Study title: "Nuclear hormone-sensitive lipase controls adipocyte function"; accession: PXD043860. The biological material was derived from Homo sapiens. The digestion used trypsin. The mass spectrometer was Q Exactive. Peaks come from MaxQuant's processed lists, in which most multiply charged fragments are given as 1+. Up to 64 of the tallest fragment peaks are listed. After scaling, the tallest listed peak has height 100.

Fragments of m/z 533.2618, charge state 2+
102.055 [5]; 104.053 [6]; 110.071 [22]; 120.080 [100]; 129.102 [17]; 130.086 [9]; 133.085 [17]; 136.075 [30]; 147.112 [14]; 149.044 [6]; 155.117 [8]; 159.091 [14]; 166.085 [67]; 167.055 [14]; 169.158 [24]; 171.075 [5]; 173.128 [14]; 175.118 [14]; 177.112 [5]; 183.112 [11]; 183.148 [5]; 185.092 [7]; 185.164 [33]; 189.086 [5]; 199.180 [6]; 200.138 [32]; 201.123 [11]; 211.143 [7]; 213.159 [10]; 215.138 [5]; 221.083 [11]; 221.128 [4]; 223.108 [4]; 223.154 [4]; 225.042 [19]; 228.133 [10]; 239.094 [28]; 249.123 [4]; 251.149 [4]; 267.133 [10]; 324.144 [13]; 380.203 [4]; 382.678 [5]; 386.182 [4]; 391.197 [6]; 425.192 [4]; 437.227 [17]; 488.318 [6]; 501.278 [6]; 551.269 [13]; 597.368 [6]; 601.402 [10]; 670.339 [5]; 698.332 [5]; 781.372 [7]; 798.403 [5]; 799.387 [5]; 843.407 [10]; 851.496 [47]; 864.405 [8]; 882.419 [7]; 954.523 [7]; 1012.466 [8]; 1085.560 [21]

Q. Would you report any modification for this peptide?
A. No reportable modification.

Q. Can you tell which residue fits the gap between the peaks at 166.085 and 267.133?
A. The spacing of 101.048 matches threonine (T), whose residue mass is 101.048.

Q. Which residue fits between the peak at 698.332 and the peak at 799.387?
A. The two peaks differ by 101.055; this matches threonine (T), residue mass 101.048.

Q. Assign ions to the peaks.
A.
166.085: y1 +F
267.133: y2 +T
324.144: b2 +WH
437.227: b3 +I
551.269: b4 +N
698.332: b5 +F
799.387: b6 +T
249.123: y2-H2O
781.372: b6-H2O
882.419: b7-H2O
670.339: a5
110.071: imm(H)
120.080: imm(F)
159.091: imm(W)

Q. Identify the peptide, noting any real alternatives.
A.
1) WHINFTTF [99%]